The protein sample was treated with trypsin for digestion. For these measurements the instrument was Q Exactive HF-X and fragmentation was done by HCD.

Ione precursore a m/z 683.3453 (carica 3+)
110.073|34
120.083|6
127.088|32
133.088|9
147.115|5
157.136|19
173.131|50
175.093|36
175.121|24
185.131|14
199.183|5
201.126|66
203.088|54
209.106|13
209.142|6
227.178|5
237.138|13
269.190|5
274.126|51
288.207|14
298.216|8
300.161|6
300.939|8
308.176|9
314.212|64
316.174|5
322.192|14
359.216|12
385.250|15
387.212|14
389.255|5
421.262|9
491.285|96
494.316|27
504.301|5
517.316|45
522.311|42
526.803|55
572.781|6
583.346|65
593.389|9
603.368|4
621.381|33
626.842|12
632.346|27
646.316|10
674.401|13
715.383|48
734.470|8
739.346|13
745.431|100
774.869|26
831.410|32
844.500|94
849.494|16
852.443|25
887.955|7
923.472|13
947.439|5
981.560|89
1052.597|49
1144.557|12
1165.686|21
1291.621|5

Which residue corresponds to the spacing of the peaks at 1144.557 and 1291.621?
The two peaks differ by 147.064; this matches phenylalanine (F), residue mass 147.068.

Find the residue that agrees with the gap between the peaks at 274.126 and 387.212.
The peaks are 113.086 apart, matching leucine or isoleucine (L/I) with residue mass 113.084.

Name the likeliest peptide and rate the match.
AMAILADAFYEHPSNELR
Posterior probability: 99%
Alternatives: none

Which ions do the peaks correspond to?
  110.073 H immonium
  120.083 F immonium
  175.093 a2
  175.121 y1
  203.088 b2
  274.126 b3
  288.207 y2
  298.216 internal AIL
  300.161 internal LAD
  316.174 internal MAI
  359.216 a4
  387.212 b4
  572.781 y9^2
  646.316 y10^2
  715.383 y6
  739.346 y12^2
  774.869 y13^2
  831.410 y14^2
  852.443 y7
  887.955 y15^2
  923.472 y16^2
  1144.557 y9
  1291.621 y10
Probable second peptide in the scan: SILAHVLDQTLR/2 at m/z 683.41, with b2 201.126, b3 314.212, b4 385.250, y3 389.255, y4 517.316, b5 522.311, b6 621.381, y5 632.346, b7 734.470, y6 745.431, y7 844.500, b8 849.494, y8 981.560, y9 1052.597, y10 1165.686